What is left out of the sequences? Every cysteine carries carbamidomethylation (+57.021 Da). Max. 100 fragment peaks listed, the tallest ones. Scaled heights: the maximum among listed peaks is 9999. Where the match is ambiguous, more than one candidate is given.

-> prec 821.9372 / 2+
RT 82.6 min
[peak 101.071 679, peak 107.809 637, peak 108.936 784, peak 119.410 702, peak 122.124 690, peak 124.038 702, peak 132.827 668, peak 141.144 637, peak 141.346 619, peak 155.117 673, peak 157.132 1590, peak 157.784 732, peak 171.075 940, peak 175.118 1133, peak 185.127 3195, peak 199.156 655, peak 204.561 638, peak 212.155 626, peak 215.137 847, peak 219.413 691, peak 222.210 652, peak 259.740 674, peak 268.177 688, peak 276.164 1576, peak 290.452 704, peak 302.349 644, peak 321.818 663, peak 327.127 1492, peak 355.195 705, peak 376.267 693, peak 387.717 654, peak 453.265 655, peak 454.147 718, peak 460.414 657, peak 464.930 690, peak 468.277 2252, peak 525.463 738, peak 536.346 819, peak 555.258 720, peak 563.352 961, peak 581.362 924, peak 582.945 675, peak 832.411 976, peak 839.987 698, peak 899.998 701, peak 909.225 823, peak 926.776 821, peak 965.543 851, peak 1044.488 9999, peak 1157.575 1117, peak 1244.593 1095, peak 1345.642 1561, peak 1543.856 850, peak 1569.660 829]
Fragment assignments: y1 +R (175.118), y2 +T (276.164), y7 (832.411), y9 +PD (1044.488), y10 +L (1157.575), y11 +S (1244.593), y12 +T (1345.642), b2 +AL (185.127), b5-H2O (468.277), b6-H2O (581.362), a2 (157.132), internal IT (215.137), internal PDN (327.127)
Candidate: ALITSLPDNIAEETR (confidence 0.99)
Monoisotopic mass: 1641.8574 Da
Error: +1.5 ppm
Intensity explained: 49%
Bonds covered: 8 of 14
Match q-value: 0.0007
Source protein: Mitochondrial proton/calcium exchanger protein (bma-letm-1, A0A0H5S117)
Measured neutral mass: 1641.860 Da
Residues the ladder does not order: A1-L2, P7-D8, N9-E13

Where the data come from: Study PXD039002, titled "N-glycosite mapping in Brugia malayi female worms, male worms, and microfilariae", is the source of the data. Derived from Brugia malayi. Experimental condition: material: whole worms; time: adult female; treatment: PNGase F deglycosylation in 18O water; extract: total tryptic peptides (no enrichment). Enzymatic digestion was performed using trypsin. Fragment spectra were generated by HCD and measured on Q Exactive.